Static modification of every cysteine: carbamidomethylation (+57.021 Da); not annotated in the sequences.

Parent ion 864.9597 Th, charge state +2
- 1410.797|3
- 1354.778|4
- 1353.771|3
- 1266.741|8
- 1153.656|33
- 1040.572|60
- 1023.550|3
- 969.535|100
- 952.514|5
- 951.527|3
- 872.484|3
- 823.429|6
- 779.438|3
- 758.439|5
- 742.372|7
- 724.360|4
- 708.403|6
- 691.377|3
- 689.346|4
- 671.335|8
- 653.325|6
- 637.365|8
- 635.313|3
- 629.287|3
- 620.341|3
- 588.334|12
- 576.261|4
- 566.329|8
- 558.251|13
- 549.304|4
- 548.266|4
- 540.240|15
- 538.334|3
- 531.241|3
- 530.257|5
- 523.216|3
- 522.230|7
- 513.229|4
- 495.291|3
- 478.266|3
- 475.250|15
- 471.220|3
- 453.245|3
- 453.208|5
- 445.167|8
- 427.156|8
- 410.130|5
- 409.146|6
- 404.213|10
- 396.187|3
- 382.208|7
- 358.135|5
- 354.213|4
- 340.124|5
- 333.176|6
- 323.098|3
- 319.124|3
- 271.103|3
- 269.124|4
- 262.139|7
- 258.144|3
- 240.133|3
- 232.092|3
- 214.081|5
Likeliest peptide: SSGSGSLLAPNGLLAAADK
How sure: confident
PTMs: none
Chemical formula: C73H125N21O27
Error: -0.3 ppm
Backbone bonds with an ion: 14 of 18
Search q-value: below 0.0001
From protein: glutamine--fructose-6-phosphate transaminase (isomerizing) (CTHT_0003740, G0RZP9)
Interpreted peaks: y2 (262.139) | y3 (333.176) | y4 (404.213) | y5 (475.250) | y6 (588.334) | y8 (758.439) | y9 (872.484) | y10 (969.535) | y11 (1040.572) | y12 (1153.656) | y13 (1266.741) | y14 (1353.771) | y15 (1410.797) | b3 (232.092) | b4 (319.124) | b7 (576.261) | b8 (689.346) | y10-H2O (951.527) | y10-NH3 (952.514) | y11-NH3 (1023.550) | b3-H2O (214.081) | b5-H2O (358.135) | b6-H2O (445.167) | b7-H2O (558.251) | b8-H2O (671.335) | b9-H2O (742.372) | a7 (548.266) | int GSL-H2O (240.133) | int GSL (258.144) | int PNG (269.124) | int PNGL (382.208) | int PNGLL (495.291) | int PNGLLA (566.329) | y14 13C (1354.778)

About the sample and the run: Derived from Thermochaetoides thermophila. The sample: material: purified mitochondrial complex I. Digestion: trypsin. Fragment spectra were generated by HCD and measured on Orbitrap Fusion Lumos.